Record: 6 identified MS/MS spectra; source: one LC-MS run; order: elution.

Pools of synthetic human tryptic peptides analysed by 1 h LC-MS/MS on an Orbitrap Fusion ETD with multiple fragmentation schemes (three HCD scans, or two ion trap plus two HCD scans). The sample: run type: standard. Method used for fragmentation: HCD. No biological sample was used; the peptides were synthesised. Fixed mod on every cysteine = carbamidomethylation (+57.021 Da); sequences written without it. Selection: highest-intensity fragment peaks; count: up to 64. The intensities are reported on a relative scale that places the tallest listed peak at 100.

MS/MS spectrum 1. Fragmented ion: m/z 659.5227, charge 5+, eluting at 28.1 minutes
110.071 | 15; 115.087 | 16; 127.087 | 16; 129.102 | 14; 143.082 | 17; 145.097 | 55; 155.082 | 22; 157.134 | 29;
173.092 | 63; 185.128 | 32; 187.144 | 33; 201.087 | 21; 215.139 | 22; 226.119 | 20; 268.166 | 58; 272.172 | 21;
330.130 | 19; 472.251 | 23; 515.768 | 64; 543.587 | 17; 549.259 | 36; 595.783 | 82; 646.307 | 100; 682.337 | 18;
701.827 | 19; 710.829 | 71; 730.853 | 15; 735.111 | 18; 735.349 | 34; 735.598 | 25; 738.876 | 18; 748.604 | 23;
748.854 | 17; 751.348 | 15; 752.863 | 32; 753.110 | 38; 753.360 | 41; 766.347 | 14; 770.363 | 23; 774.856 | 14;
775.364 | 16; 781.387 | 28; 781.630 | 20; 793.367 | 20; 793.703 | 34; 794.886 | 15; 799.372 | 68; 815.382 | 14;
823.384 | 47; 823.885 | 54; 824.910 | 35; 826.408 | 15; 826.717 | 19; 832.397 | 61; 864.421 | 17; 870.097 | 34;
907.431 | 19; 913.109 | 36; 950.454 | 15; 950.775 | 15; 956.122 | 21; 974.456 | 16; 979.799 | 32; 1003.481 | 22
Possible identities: {"ATLAAEELVSHRSPGEPQETCSGTEVERPR": 0.99}
Matched intensity: 66%
Neutral mass: 3292.577 Da
Annotation:
- imm. H, 110.07
- int AA-CO, 115.09
- int AA, 143.08
- a2, 145.10
- b2-H2O, 155.08
- int LA-CO, 157.13
- b2, 173.09
- int LA, 185.13
- int TL-CO, 187.14
- int AE, 201.09
- int TL, 215.14
- int PQ, 226.12
- b3-H2O, 268.17
- y2, 272.17
- int AEE, 330.13
- y8++, 472.25
- y9++, 515.77
- y14+++, 549.26
- y10++, 595.78
- y11++, 646.31
- y12-H2O++, 701.83
- y12++, 710.83
- y13-NH3++, 766.35
- y20+++, 770.36
- y13++, 774.86
- y13++ isotope, 775.36
- y21+++, 799.37
- y14++, 823.38
- y14++ isotope, 823.89
- b16++, 824.91
- y22+++, 832.40
- y23+++, 870.10
- y26+++, 979.80
- y27+++, 1003.48

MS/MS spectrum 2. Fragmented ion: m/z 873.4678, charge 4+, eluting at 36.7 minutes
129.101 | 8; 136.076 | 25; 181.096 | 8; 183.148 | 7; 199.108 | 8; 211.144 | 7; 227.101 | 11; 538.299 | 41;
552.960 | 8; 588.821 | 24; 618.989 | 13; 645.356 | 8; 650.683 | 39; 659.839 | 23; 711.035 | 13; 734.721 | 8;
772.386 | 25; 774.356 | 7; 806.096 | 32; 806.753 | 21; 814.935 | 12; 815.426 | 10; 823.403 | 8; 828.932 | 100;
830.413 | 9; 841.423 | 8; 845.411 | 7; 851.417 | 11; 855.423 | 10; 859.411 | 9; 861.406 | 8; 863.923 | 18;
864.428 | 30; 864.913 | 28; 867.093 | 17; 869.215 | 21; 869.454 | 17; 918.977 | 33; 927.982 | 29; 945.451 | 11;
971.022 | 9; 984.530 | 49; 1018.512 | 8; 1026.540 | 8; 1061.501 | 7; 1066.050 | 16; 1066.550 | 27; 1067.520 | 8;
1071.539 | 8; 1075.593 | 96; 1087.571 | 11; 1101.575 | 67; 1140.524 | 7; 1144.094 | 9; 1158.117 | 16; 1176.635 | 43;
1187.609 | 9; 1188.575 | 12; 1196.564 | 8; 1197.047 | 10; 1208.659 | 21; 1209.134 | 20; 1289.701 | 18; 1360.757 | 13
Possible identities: {"RNQSRPQPQPEPQLPTIYAITPTYSRPVQK": 0.90}
Matched intensity: 66%
Neutral mass: 3489.842 Da
Annotation:
- y1-H2O, 129.10
- imm. Y, 136.08
- int PT-H2O, 181.10
- int LP-CO, 183.15
- int PT, 199.11
- int LP, 211.14
- int PE, 227.10
- y9++, 538.30
- b14+++, 552.96
- y10++, 588.82
- b16+++, 618.99
- y11++, 645.36
- b11++, 659.84
- b18+++, 711.04
- b19+++, 734.72
- b13++, 772.39
- b21+++, 806.10
- b14++, 828.93
- prec-NH3++++, 869.22
- b16-H2O++, 918.98
- b16++, 927.98
- b17++, 984.53
- b18++, 1066.05
- b18++ isotope, 1066.55
- y9, 1075.59
- b19++, 1101.58
- b20++, 1158.12
- y10, 1176.64
- b21++, 1208.66
- y11, 1289.70
- y12, 1360.76

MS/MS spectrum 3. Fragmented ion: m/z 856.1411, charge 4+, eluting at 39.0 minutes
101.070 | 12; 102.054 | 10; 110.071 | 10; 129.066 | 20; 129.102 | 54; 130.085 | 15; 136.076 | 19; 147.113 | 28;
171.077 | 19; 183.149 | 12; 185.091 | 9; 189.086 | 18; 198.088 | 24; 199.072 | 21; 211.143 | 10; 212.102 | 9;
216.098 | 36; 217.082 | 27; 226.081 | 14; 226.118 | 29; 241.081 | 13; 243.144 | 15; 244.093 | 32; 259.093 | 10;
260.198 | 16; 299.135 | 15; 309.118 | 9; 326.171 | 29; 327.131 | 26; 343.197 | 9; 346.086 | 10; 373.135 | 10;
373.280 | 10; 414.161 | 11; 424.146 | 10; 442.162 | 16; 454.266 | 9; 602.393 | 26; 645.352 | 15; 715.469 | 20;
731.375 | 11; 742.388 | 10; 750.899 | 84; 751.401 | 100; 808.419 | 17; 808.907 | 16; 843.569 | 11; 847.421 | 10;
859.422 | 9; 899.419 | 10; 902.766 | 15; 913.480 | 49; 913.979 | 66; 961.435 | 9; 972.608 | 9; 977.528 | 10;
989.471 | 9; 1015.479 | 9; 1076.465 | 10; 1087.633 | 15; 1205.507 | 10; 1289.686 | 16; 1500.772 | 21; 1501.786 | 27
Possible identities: {"GASENEEEDDDYNKPLDPNSDDEKITQLLK": 0.99}
Matched intensity: 85%
Neutral mass: 3420.535 Da
Annotation:
- a2, 101.07
- imm. E, 102.05
- b2, 129.07
- y1-H2O, 129.10
- y1-NH3, 130.09
- imm. Y, 136.08
- y1, 147.11
- int PL-CO, 183.15
- int SE-CO, 189.09
- b3-H2O, 198.09
- int SE-H2O, 199.07
- int PL, 211.14
- int PN, 212.10
- b3, 216.10
- int SE, 217.08
- int EN-H2O, 226.08
- int EE-H2O, 241.08
- int NK, 243.14
- int EN, 244.09
- int EE, 259.09
- y2, 260.20
- int PNS, 299.14
- int PLD, 326.17
- b4-H2O, 327.13
- int ITQ, 343.20
- int DDD, 346.09
- int ENE, 373.14
- y3, 373.28
- int DPNS, 414.16
- b5-NH3, 442.16
- int KPLD, 454.27
- y5, 602.39
- y11++, 645.35
- y6, 715.47
- y13-NH3++, 742.39
- y13++, 750.90
- y13++ isotope, 751.40
- y14++, 808.42
- y7, 843.57
- y22+++, 859.42
- y16++, 913.48
- y16++ isotope, 913.98
- y8, 972.61
- y17++, 977.53
- y9, 1087.63
- y11, 1289.69
- y13, 1500.77
- y13 isotope, 1501.79

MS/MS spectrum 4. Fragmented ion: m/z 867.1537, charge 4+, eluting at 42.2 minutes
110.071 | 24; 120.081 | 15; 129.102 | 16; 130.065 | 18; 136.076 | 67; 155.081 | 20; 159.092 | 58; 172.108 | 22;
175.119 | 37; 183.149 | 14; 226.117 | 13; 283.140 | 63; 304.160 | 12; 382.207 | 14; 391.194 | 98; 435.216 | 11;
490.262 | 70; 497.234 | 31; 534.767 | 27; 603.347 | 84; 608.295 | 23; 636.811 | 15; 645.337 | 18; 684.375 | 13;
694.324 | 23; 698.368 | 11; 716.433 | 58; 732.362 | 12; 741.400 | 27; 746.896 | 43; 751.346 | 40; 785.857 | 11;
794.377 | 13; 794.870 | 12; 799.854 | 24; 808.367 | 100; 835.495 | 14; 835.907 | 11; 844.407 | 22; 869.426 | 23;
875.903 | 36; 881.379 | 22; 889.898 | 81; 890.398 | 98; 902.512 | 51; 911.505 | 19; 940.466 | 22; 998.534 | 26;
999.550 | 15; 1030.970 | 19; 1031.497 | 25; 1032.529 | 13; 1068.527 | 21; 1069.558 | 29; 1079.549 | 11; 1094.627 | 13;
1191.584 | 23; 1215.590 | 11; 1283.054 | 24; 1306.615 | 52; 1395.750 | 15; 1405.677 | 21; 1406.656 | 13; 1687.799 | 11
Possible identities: {"PRDLYSHAQFGDNNYPGQVDCEWLLVSER": 0.99}
Matched intensity: 75%
Neutral mass: 3464.586 Da
Annotation:
- imm. H, 110.07
- imm. F, 120.08
- imm. Y, 136.08
- int PG, 155.08
- imm. W, 159.09
- y1, 175.12
- int PGQ, 283.14
- y2, 304.16
- int PGQV, 382.21
- y3, 391.19
- b7++, 435.22
- y4, 490.26
- int PGQVD, 497.23
- b9++, 534.77
- y5, 603.35
- b10++, 608.30
- b11++, 636.81
- b5, 645.34
- b12++, 694.32
- y6, 716.43
- b6, 732.36
- b13++, 751.35
- b14-NH3++, 799.85
- b14++, 808.37
- y14-NH3++, 835.91
- y14++, 844.41
- b7, 869.43
- b15-NH3++, 881.38
- b15++, 889.90
- b15++ isotope, 890.40
- y7, 902.51
- b8, 940.47
- b18++, 1030.97
- b9, 1068.53
- y9, 1191.58
- b10, 1215.59
- y10, 1306.62
- y11, 1405.68
- y14, 1687.80

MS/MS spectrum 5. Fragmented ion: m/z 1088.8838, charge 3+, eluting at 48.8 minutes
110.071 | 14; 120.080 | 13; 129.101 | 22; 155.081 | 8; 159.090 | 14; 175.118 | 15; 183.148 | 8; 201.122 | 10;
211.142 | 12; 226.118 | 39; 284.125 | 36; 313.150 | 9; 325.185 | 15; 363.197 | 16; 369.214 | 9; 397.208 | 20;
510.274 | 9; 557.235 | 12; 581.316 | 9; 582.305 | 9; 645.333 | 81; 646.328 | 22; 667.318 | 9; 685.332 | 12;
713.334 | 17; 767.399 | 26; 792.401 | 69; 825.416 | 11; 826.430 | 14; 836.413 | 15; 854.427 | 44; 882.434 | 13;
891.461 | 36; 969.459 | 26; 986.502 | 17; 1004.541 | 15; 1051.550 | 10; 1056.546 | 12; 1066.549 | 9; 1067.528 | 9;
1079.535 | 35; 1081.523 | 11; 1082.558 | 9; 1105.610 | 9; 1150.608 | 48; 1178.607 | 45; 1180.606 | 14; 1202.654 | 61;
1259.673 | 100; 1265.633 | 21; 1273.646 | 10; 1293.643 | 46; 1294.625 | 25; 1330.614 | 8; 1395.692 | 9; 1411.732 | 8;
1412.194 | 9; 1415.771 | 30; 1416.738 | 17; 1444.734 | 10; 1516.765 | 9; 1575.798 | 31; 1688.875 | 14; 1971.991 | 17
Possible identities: {"DPRQQAWSPQVPGEICGVGPTLVFPNASTR": 0.99}
Matched intensity: 65%
Neutral mass: 3263.630 Da
Annotation:
- imm. F, 120.08
- int PG, 155.08
- imm. W, 159.09
- y1, 175.12
- int PQ, 226.12
- int PGE, 284.13
- int SPQ, 313.15
- int PQV, 325.19
- y3, 363.20
- int GPTL, 369.21
- int PGEI, 397.21
- int PGEIC, 557.24
- int PRQQA, 581.32
- y6, 645.33
- int PRQQAW, 767.40
- y7, 792.40
- b15-H2O++, 836.41
- a7, 854.43
- b7, 882.43
- y8, 891.46
- b8, 969.46
- y19++, 986.50
- y9, 1004.54
- y10, 1105.61
- y11, 1202.65
- y12, 1259.67
- a11, 1265.63
- b11, 1293.64
- y14, 1415.77
- y15, 1575.80
- y16, 1688.88
- y19, 1971.99

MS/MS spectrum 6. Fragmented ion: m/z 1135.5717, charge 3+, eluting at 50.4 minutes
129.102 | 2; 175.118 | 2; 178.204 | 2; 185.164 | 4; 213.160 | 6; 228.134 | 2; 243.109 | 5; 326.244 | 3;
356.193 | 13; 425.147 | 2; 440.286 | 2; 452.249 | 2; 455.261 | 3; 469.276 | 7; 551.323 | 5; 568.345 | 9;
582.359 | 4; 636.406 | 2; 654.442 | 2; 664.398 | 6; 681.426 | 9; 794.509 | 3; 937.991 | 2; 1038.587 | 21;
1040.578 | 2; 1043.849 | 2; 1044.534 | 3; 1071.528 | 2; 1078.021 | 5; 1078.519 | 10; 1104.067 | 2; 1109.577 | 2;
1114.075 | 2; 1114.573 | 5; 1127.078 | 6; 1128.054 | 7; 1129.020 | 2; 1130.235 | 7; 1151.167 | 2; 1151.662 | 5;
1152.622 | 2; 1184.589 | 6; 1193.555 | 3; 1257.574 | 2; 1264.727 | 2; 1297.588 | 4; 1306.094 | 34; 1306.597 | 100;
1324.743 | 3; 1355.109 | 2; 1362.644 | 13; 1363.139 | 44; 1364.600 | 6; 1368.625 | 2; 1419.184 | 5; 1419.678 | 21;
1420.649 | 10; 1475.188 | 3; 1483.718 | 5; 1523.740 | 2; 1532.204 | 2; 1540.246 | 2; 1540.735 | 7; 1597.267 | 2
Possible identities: {"LVINQIIPEDDAIYQCMAENSQGSILSRAR": 0.90}
Matched intensity: 55%
Neutral mass: 3403.693 Da
Annotation:
- y1, 175.12
- a2, 185.16
- b2, 213.16
- b3, 326.24
- int INQ, 356.19
- b4, 440.29
- int VINQ, 455.26
- int INQI, 469.28
- b5-NH3, 551.32
- b5, 568.35
- b6-NH3, 664.40
- b6, 681.43
- b7, 794.51
- y19++, 1078.02
- y19++ isotope, 1078.52
- y22++, 1257.57
- y23-NH3++, 1297.59
- y23++, 1306.09
- y23++ isotope, 1306.60
- y24++, 1362.64
- y25++, 1419.18
- y27++, 1540.25
- y27++ isotope, 1540.74